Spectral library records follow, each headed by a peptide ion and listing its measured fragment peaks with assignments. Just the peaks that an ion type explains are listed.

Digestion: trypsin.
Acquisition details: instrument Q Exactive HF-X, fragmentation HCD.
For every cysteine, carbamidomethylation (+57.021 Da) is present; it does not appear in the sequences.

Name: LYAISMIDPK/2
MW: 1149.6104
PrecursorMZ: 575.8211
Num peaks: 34
104.055 2 immonium M
129.104 13 y1-H2O
130.088 4 y1-NH3
136.078 81 immonium Y
147.115 10 y1
157.136 8 int. AI-CO
173.130 3 int. IS-CO
185.132 4 int. AI
191.087 3 int. SM-CO
201.125 4 int. IS
207.115 4 int. YA-CO
219.083 6 int. SM
226.158 11 y2-H2O
235.111 8 int. YA
244.169 100 y2
249.163 99 a2
254.153 2 int. AIS-H2O
272.163 4 int. AIS
277.158 55 b2
314.158 3 int. ISM-H2O
332.168 4 int. ISM
341.188 2 y3-H2O
348.197 36 b3
359.197 9 y3
360.161 4 int. MID
403.206 6 int. AISM
435.230 2 int. YAIS
447.195 10 int. SMID
603.324 7 y5
690.358 37 y6
803.444 20 y7
856.468 2 y8-H2O
874.483 58 y8
1037.548 10 y9
How sure: 99%

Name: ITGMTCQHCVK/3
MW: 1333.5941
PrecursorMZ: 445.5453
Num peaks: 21
104.055 19 immonium M
110.073 6 immonium H
129.104 100 y1-H2O
130.088 22 y1-NH3
147.115 39 y1
187.147 26 a2
215.142 14 b2
244.169 39 a3
272.110 5 int. TGM-H2O
290.122 5 int. TGM
406.219 12 y3
416.187 5 y6++
466.715 21 y7++
532.234 8 y8++
543.281 13 y4
551.738 5 y9-H2O++
560.743 27 y9++
602.271 7 y10-H2O++
611.269 25 y10++
831.373 11 y6
932.421 19 y7
How sure: 99%